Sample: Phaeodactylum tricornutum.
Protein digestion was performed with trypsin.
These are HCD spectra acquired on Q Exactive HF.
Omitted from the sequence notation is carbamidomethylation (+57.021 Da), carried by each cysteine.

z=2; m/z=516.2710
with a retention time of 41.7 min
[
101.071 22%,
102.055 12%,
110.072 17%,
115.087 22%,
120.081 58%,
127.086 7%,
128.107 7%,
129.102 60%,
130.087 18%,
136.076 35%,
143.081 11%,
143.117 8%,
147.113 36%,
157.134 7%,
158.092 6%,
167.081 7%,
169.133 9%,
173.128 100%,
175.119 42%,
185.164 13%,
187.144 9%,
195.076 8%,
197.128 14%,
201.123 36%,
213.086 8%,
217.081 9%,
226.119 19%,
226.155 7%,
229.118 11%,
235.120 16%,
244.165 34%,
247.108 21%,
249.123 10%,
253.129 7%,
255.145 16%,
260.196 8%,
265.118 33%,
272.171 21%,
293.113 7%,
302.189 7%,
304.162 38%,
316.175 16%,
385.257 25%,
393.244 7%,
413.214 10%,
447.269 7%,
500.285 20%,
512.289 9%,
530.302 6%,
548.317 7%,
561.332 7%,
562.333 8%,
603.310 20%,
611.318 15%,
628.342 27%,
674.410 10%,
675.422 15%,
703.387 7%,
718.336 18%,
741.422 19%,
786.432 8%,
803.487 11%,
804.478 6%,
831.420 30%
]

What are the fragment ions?
y1+ 175.12
y2+ 304.16
y5+ 603.31
y6+ 718.34
y7+ 831.42
b2+ 201.12
y1-NH3+ 158.09
a2+ 173.13
immonium E 102.06

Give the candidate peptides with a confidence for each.
TVLDAIDER
How sure: very strong, 99%